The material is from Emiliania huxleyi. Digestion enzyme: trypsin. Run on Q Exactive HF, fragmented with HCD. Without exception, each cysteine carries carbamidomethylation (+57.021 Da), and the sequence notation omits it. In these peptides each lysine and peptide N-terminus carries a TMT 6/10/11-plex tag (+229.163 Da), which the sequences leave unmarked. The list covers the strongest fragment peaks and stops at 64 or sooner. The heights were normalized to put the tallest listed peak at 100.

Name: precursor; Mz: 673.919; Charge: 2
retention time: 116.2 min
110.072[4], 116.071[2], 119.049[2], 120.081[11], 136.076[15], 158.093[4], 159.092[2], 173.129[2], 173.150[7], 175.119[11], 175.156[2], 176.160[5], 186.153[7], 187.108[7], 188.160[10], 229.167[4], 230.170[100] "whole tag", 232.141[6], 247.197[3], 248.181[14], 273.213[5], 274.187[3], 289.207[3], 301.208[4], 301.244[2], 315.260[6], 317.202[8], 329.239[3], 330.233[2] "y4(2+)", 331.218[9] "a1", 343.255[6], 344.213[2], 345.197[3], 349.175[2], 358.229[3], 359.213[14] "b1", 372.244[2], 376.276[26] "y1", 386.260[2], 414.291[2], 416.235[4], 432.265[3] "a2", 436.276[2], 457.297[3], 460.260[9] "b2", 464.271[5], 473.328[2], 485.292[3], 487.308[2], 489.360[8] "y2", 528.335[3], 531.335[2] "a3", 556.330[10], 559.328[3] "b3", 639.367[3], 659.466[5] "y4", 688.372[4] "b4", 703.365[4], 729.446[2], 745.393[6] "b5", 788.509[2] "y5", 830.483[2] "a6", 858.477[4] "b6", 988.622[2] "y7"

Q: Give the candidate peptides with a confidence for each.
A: ETVEGIIK
Probability correct: 99%
Also possible: n/a

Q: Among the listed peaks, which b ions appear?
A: b1, b2, b3, b4, b5 and b6.

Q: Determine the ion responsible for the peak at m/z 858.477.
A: It is b6 at m/z 858.477: the first 6 residues (ETVEGI), charge 1+.

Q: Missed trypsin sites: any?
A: None.